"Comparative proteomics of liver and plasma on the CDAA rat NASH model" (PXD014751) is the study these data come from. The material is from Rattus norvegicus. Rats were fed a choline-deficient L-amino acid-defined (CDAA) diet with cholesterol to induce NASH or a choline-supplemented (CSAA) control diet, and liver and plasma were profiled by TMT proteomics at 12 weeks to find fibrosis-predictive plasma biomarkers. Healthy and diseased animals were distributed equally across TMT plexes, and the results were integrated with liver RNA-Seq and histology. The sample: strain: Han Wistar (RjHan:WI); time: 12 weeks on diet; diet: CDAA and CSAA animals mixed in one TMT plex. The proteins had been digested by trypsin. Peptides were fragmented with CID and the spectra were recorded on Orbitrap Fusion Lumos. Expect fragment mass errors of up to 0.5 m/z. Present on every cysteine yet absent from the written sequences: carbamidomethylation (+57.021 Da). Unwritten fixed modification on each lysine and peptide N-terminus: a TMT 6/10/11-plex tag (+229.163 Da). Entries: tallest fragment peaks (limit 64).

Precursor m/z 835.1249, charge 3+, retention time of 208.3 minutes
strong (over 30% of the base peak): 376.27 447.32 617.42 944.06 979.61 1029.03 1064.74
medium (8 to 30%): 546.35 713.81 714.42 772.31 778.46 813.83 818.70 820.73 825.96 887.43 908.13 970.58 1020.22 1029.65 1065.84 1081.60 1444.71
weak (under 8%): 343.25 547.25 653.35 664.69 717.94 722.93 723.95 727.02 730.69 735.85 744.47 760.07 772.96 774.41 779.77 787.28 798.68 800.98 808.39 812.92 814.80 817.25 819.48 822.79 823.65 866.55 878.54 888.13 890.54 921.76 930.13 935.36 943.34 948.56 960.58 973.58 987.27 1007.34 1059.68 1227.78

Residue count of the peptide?
Its length is 19 residues.

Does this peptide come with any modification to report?
No, none.

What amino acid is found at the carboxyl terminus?
Lysine (K)

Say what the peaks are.
343.25 b1, 376.27 y1, 447.32 y2, 546.35 y3, 547.25 y3 13C, 617.42 y4, 713.81 b11-18^2, 722.93 b11^2, 772.31 b12^2, 866.55 b6, 878.54 b14-18^2, 887.43 b14^2, 960.58 y7, 970.58 b16-18^2, 979.61 b16^2, 987.27 y16^2, 1020.22 b17-18^2, 1029.03 b17^2, 1059.68 y8, 1064.74 b18^2, 1081.60 b8, 1444.71 b11

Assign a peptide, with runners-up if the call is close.
1. ISTSTFSQYTVVDDIAVAK: 0.99

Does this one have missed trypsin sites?
It has none.

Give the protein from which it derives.
Alcohol dehydrogenase 1 (Adh1, P06757), residues 143 to 161 (not unique: other genes encoding it, 3).

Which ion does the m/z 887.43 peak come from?
mz=887.43; ion=b14^2; description=the first 14 residues (ISTSTFSQYTVVDD), charge 2+